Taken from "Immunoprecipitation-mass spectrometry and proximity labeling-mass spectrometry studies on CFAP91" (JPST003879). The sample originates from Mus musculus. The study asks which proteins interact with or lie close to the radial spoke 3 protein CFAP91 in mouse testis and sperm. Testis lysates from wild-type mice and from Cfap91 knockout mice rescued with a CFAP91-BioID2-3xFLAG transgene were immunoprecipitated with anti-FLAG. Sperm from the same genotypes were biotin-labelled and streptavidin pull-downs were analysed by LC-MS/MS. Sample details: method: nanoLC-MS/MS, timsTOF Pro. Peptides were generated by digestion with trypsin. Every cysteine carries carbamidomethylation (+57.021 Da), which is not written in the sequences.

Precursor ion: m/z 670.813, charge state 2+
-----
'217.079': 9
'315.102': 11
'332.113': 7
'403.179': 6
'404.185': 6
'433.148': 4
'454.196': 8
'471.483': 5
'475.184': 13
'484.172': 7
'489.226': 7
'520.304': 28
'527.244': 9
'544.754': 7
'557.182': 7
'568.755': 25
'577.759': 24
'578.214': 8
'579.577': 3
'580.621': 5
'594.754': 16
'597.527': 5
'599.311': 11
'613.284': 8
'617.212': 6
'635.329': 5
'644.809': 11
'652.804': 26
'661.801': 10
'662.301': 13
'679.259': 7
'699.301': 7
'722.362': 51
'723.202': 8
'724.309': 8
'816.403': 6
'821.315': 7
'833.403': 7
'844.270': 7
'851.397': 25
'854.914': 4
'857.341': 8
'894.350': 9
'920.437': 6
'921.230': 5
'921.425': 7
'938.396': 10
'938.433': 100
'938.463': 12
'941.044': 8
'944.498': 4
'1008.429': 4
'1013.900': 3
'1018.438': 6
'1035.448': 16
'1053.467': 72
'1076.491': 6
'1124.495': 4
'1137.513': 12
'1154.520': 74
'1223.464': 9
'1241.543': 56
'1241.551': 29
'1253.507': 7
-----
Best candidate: VSTDSESDASSKK
Match confidence: near certain
Other possibilities: none
PTMs: none; Backbone bonds with an ion: 8 of 12; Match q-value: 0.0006; Protein: Cylicin-1 (Cylc1, A0A1B0GR13); Location: 420-432; Taxon: Mus musculus; Residues the ladder does not order: A9-K13
Marked peaks: 217.08: TD internal, 403.18: b(4), 520.30: y(5), 527.24: y(10)²⁺, 568.76: y(11)-H2O²⁺, 577.76: y(11)²⁺, 635.33: y(6), 661.80: prec-H2O²⁺, 662.30: prec-NH3²⁺, 722.36: y(7), 821.32: b(8), 833.40: y(8)-H2O, 851.40: y(8), 920.44: y(9)-H2O, 921.43: y(9)-NH3, 938.43: y(9), 1035.45: y(10)-H2O, 1053.47: y(10), 1137.51: y(11)-NH3, 1154.52: y(11), 1241.55: y(12)